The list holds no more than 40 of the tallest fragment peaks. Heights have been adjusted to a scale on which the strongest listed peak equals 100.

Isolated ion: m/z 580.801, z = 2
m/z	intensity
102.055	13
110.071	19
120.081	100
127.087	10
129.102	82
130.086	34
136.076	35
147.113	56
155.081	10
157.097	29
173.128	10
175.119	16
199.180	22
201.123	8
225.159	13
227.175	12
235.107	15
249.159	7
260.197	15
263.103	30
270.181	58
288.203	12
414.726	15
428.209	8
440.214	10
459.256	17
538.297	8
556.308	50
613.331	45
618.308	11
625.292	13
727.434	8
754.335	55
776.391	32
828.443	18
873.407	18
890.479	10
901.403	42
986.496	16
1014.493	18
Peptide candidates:
1. [-17.0265]-QRVEEEFLK, 99%
Modifications: cyclisation to pyroglutamate on the N-terminus
Explained intensity: 46%
Cleavages seen: 4 of 8
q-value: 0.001
Residues the ladder does not order: Q1-E5
Assignments: 147.113 [y1 +K], 260.197 [y2 +L], 625.292 [b5], 754.335 [b6 +E], 901.403 [b7 +F], 1014.493 [b8 +L], 129.102 [y1-H2O], 130.086 [y1-NH3], 873.407 [a7], 986.496 [a8], 102.055 [imm(E)], 120.081 [imm(F)]

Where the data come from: Biological source: Drosophila melanogaster. Proteins were proteolysed with trypsin. Acquisition details: instrument Q Exactive, fragmentation HCD.